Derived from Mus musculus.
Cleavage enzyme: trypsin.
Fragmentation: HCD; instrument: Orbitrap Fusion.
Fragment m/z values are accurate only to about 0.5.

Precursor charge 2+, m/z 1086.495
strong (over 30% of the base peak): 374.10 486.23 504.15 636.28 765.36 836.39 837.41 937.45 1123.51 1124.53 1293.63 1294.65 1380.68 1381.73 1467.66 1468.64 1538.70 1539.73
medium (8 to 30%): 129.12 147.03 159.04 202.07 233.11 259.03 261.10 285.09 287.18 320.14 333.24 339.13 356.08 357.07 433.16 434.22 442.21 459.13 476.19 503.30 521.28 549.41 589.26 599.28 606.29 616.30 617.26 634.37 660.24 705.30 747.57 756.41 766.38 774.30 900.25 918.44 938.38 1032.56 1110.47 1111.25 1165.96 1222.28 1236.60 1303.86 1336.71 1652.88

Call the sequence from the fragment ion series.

Precursor at m/z 1086.495 and 2+, hence neutral mass 2170.975 Da.

y series (read from the C-terminus; start 19.018, water plus a proton):
y1 147.03: +128.01 = K/Q
y2 333.24: +186.21 = W
y3 434.22: +100.98 = T
y4 549.41: +115.19 = D
y5 636.28: +86.87 = S
y6 765.36: +129.08 = E
y7 836.39: +71.03 = A
y8 937.45: +101.06 = T
y9 1123.51: +186.06 = W
y10 1236.60: +113.09 = L/I
y11 1293.63: +57.03 = G
y12 1380.68: +87.05 = S
y13 1467.66: +86.98 = S
y14 1538.70: +71.04 = A
MH+ minus the last y ion: 633.28 = a gap that this step does not resolve

b-ion ladder, read starting at the N-terminus, from a single proton (1.007):
b2 202.07: +201.06 = maybe N + S; order not shown
b3 259.03: +56.96 = G
b4 374.10: +115.07 = D
b5 521.28: +147.18 = F
b6 634.37: +113.09 = L/I
b7 705.30: +70.93 = A
b? 1336.71: +631.41 = a gap that this step does not resolve

Putting the steps together: [201.06]GDFLASSGLWTAESDTW(K/Q). This is not a full sequence. I and L are not distinguished.

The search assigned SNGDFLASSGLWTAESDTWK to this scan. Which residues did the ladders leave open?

Gap 201.06 -> SN (201.075)
Its calculated mass is 2170.981 Da, and the precursor gives 2170.975.

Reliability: 99%
Annotation: {"y1-H2O": 129.12, "y1": 147.03, "Imm-W": 159.04, "b2": 202.07, "b3": 259.03, "y2": 333.24, "b4-H2O": 356.08, "b4-NH3": 357.07, "b4": 374.10, "y3": 434.22, "b5-H2O": 503.30, "b5-NH3": 504.15, "b5": 521.28, "y4": 549.41, "a6": 606.29, "b6-H2O": 616.30, "b6": 634.37, "y5": 636.28, "b7": 705.30, "y6": 765.36, "y6 isotope": 766.38, "b8-H2O": 774.30, "y7": 836.39, "y7 isotope": 837.41, "y16 2+": 900.25, "b10-H2O": 918.44, "y8": 937.45, "y8 isotope": 938.38, "b11-NH3": 1032.56, "y9": 1123.51, "y9 isotope": 1124.53, "y10": 1236.60, "y11": 1293.63, "y11 isotope": 1294.65, "b13": 1336.71, "y12": 1380.68, "y12 isotope": 1381.73, "y13": 1467.66, "y13 isotope": 1468.64, "y14": 1538.70, "y14 isotope": 1539.73}